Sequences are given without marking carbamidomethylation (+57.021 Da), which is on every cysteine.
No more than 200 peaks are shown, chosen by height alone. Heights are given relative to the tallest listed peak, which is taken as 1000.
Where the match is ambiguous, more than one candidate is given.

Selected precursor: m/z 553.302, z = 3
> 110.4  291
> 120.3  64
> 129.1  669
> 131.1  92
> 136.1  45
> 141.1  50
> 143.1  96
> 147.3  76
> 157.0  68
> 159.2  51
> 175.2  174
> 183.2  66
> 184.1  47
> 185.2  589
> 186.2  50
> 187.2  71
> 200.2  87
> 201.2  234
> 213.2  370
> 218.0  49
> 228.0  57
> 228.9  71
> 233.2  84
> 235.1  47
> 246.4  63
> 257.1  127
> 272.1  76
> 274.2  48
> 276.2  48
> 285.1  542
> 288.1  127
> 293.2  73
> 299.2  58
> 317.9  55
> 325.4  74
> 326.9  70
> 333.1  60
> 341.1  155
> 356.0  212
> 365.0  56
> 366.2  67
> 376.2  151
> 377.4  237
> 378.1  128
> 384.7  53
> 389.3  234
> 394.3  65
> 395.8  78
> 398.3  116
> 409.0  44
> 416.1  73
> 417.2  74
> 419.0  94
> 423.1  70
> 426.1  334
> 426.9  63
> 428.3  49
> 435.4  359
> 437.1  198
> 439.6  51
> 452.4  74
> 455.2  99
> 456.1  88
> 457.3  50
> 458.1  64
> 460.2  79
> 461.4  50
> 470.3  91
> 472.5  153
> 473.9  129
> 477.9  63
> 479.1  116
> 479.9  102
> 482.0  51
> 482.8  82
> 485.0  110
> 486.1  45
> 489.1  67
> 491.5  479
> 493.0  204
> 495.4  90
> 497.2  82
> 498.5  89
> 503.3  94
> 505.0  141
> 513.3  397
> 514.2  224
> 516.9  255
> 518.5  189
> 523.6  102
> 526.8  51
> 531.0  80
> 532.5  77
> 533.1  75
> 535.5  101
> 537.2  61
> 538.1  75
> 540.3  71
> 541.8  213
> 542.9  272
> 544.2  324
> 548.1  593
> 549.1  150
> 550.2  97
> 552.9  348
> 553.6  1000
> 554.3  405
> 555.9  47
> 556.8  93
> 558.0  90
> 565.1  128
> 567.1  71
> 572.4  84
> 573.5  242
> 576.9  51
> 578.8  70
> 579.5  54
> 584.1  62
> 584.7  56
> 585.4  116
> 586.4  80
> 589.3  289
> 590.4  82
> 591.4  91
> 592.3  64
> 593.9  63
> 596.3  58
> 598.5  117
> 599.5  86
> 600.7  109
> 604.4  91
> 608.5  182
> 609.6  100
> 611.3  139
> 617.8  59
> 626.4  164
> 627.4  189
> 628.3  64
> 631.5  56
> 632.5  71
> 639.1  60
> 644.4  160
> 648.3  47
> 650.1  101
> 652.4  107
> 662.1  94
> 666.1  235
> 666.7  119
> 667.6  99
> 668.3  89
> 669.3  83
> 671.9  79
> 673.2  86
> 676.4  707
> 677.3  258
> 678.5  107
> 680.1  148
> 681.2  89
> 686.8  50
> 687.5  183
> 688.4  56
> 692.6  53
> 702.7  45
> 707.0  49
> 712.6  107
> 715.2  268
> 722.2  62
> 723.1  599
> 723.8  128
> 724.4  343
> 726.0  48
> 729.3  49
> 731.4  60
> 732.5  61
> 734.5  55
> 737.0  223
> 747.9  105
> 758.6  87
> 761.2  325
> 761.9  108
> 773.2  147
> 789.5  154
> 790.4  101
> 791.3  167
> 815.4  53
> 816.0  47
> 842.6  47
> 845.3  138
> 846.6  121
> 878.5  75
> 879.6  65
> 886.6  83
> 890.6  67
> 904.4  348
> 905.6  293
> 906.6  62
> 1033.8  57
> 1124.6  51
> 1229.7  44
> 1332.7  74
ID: HFLDLKDLSAETLR
Estimated probability: 99%
Formula: C74H120N20O23 | Calculated monoisotopic mass: 1656.8835 Da | Intensity explained: 19% | Bonds covered: 11 of 13 | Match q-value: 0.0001
Peak labels: 175.2 y1, 389.3 y3, 589.3 y5, 676.4 y6, 789.5 y7, 904.4 y8, 516.9 y9++, 573.5 y10++, 687.5 y12++, 761.2 y13++, 285.1 b2, 143.1 b2++, 398.3 b3, 513.3 b4, 626.4 b5, 435.4 b7++, 535.5 b9++, 257.1 a2 or b4++, 590.4 y5 isotope, 677.3 y6 isotope, 790.4 y7 isotope

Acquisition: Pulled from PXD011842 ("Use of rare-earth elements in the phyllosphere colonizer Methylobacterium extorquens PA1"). The sample comes from Methylorubrum extorquens PA1. Recorded for this sample: strain: PA1; material: bacterial cells; setting: in planta (Arabidopsis thaliana phyllosphere). Enzyme: trypsin. For these measurements the instrument was Orbitrap Fusion and fragmentation was done by HCD. Expect fragment mass errors of up to 0.5 m/z.